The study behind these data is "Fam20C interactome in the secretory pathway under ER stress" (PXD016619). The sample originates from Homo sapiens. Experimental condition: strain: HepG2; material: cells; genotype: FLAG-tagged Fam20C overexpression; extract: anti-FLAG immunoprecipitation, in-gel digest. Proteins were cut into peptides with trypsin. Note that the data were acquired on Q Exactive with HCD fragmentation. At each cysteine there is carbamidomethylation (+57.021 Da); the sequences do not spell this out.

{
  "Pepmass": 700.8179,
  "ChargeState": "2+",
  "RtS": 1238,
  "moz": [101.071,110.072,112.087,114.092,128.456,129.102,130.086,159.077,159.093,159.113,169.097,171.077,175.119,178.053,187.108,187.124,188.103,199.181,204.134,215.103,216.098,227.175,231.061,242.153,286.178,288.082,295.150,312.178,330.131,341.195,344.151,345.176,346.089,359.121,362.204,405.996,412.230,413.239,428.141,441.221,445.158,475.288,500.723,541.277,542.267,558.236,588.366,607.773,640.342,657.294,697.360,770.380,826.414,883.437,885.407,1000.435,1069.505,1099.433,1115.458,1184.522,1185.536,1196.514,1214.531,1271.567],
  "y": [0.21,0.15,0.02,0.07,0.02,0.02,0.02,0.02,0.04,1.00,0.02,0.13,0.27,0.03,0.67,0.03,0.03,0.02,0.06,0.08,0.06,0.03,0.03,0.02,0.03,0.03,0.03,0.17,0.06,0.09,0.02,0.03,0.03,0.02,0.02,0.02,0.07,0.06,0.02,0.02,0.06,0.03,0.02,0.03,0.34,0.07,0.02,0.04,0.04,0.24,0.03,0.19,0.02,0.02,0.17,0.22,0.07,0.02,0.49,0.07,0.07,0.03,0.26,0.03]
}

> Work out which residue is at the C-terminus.
Arginine [R].

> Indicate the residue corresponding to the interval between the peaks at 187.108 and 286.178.
The two peaks differ by 99.070; this matches valine (V), residue mass 99.068.

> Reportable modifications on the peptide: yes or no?
No reportable modification.

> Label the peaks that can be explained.
175.119 (y1) | 312.178 (y2) | 441.221 (y3) | 542.267 (y4) | 657.294 (y5) | 770.380 (y6) | 885.407 (y7) | 1000.435 (y8) | 500.723 (y8^2) | 1115.458 (y9) | 558.236 (y9^2) | 1214.531 (y10) | 607.773 (y10^2) | 187.108 (b2) | 286.178 (b3) | 295.150 (y2-17) | 1196.514 (y10-18) | 169.097 (b2-18) | 159.113 (a2) | 215.103 (internal VD) | 231.061 (internal DD) | 330.131 (internal VDD) | 346.089 (internal DDD) | 445.158 (internal VDDD) | 110.072 (imm H) | 112.087 (imm R-17)

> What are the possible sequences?
SVVDDDLDTEHR (near certain)

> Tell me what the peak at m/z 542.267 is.
m/z 542.267 represents y4, namely the last 4 residues (TEHR), charge 1+.

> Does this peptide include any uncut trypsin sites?
Count: 0.

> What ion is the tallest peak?
mz=159.113; ion=a2; description=the first 2 residues (SV), charge 1+, minus CO